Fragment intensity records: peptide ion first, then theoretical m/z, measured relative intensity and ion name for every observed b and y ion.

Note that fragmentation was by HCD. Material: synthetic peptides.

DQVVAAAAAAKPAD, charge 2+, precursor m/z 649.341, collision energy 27
134.045 1.1 y_1,
205.082 1.5 y_2,
244.093 100.0 b_2,
302.135 60.2 y_3,
343.161 83.2 b_3,
428.730 0.4 y_10^2,
430.230 26.6 y_4,
442.230 28.2 b_4,
498.777 1.1 b_11^2,
501.267 18.0 y_5,
513.267 16.5 b_5,
547.304 0.5 b_12^2,
572.304 22.8 y_6,
582.822 1.4 b_13^2,
584.304 16.8 b_6,
643.341 29.7 y_7,
655.341 16.8 b_7,
714.378 29.4 y_8,
726.378 15.7 b_8,
785.415 31.2 y_9,
797.415 14.6 b_9,
856.452 51.2 y_10,
868.452 11.5 b_10,
955.521 33.5 y_11,
996.547 1.2 b_11,
1054.589 11.4 y_12

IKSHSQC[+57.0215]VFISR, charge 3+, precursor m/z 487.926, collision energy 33
175.119 11.5 y_1,
188.121 0.8 y_3^2,
242.186 3.0 b_2,
261.655 3.5 y_4^2,
262.151 18.5 y_2,
329.218 0.7 b_3,
341.188 5.0 b_6^2,
375.235 30.7 y_3,
391.205 1.3 y_6^2,
421.203 15.8 b_7^2,
466.277 3.5 b_4,
470.737 6.5 b_8^2,
498.750 0.8 y_8^2,
522.303 100.0 y_4,
544.271 1.6 b_9^2,
553.309 1.7 b_5,
567.280 16.2 y_9^2,
610.796 20.2 y_10^2,
621.372 27.0 y_5,
674.843 45.7 y_11^2,
681.368 2.7 b_6,
781.403 22.5 y_6,
841.398 4.7 b_7,
909.461 9.1 y_7,
940.467 2.4 b_8,
996.493 27.0 y_8,
1087.535 1.4 b_9,
1133.552 1.7 y_9,
1220.584 2.1 y_10

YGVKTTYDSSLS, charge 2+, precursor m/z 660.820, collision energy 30
106.050 8.5 y_1,
219.134 60.2 y_2,
221.092 27.2 b_2,
306.166 4.6 y_3,
320.160 14.0 b_3,
407.211 3.1 b_7^2,
448.255 7.0 b_4,
464.724 79.4 b_8^2,
508.240 21.5 b_9^2,
549.303 11.7 b_5,
551.756 7.3 b_10^2,
650.351 16.3 b_6,
671.288 1.2 y_6,
813.414 28.5 b_7,
928.441 34.8 b_8,
1001.479 5.9 y_9,
1015.473 20.9 b_9,
1100.547 1.7 y_10,
1102.505 100.0 b_10,
1157.568 2.0 y_11,
1215.589 2.5 b_11

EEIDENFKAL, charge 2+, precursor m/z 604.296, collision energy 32
132.102 44.5 y_1,
203.139 30.7 y_2,
259.092 100.0 b_2,
331.234 64.6 y_3,
478.302 19.6 y_4,
592.345 23.1 y_5,
721.388 18.7 y_6,
836.415 74.4 y_7,
877.357 4.2 b_7,
949.499 32.1 y_8,
1078.542 4.2 y_9

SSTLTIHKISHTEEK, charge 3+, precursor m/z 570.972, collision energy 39
147.113 100.0 y_1,
175.071 24.0 b_2,
203.103 8.3 y_3^2,
276.155 23.3 y_2,
405.198 13.8 y_3,
486.261 9.5 y_8^2,
506.246 23.2 y_4,
554.791 33.5 y_9^2,
643.305 20.5 y_5,
661.857 12.9 y_11^2,
718.381 11.8 b_13^2,
718.399 11.8 y_12^2,
730.337 36.2 y_6,
843.421 34.1 y_7,
971.516 37.0 y_8,
1108.575 14.2 y_9

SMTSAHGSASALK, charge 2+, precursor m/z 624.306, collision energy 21
147.113 35.9 y_1,
219.080 9.9 b_2,
260.197 9.6 y_2,
320.127 9.5 b_3,
464.746 20.2 y_10^2,
515.270 100.0 y_11^2,
551.253 29.3 b_12^2,
633.357 68.5 y_7,
770.416 70.5 y_8,
917.378 8.0 b_10,
928.485 27.7 y_10,
988.415 10.9 b_11,
1029.532 27.3 y_11,
1101.499 56.7 b_12

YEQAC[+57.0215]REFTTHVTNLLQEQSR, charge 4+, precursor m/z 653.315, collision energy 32
175.119 11.0 y_1,
262.151 5.9 y_2,
293.113 10.0 b_2,
380.701 1.2 y_6^2,
390.210 14.5 y_3,
508.230 1.2 b_12^3,
519.252 38.5 y_4,
579.927 2.4 b_14^3,
647.311 100.0 y_5,
653.673 7.9 y_16^3,
662.852 1.7 y_11^2,
712.307 17.6 b_11^2,
730.696 1.5 y_18^3,
760.395 20.1 y_6,
761.841 18.6 b_12^2,
773.382 14.0 y_19^3,
812.365 13.5 b_13^2,
816.396 9.2 y_20^3,
869.386 54.2 b_14^2,
873.479 6.4 y_7,
925.928 46.9 b_15^2,
982.470 6.6 b_16^2,
987.522 8.0 y_8,
1046.500 1.5 b_17^2,
1088.569 14.9 y_9,
1185.499 2.0 b_9,
1187.638 2.6 y_10,
1286.547 4.8 b_10,
1423.606 2.0 b_11

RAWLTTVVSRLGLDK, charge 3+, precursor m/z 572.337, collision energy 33
147.113 100.0 y_1,
262.140 27.5 y_2,
394.735 6.7 y_7^2,
414.225 8.7 b_3,
432.245 8.5 y_4,
444.269 24.7 y_8^2,
493.803 11.9 y_9^2,
527.309 18.9 b_4,
544.327 23.1 y_10^2,
545.329 6.6 y_5,
628.357 17.5 b_5,
727.436 24.5 b_13^2,
729.404 46.8 b_6,
784.949 94.1 b_14^2,
788.462 41.0 y_7,
828.473 23.4 b_7,
887.531 50.5 y_8,
986.599 12.4 y_9,
1087.647 10.7 y_10

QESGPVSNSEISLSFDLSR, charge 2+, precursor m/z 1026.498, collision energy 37
175.119 52.7 y_1,
258.108 15.9 b_2,
375.235 93.0 y_3,
637.330 17.6 y_5,
724.362 52.9 y_6,
924.479 88.9 y_8,
1037.563 62.5 y_9,
1166.605 24.7 y_10,
1253.637 59.5 y_11,
1367.680 22.4 y_12,
1454.712 100.0 y_13